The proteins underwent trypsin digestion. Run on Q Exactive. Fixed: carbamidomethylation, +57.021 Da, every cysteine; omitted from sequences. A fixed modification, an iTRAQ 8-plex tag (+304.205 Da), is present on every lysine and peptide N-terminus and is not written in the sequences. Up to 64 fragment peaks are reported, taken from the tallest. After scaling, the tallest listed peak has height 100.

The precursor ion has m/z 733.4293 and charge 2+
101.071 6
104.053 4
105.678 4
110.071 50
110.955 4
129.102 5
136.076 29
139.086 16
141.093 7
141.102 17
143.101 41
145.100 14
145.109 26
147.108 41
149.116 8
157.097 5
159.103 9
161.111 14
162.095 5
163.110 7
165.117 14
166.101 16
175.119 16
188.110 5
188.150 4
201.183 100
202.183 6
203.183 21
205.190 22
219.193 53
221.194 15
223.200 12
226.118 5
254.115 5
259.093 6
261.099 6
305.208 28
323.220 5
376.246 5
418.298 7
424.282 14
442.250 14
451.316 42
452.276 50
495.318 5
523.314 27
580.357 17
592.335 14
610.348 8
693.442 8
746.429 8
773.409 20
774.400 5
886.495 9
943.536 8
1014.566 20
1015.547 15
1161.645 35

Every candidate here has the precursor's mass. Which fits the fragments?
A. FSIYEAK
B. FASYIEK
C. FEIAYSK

B: FASYIEK.

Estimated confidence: firm, 99%
Fragment matches: 451.316 [y1+] | 580.357 [y2+] | 693.442 [y3+] | 943.536 [y5+] | 1014.566 [y6+] | 452.276 [b1+] | 523.314 [b2+] | 610.348 [b3+] | 773.409 [b4+] | 886.495 [b5+] | 1015.547 [b6+] | 592.335 [b3-H2O+] | 424.282 [a1+] | 495.318 [a2+] | 136.076 [immonium Y] | 305.208 [tag ion]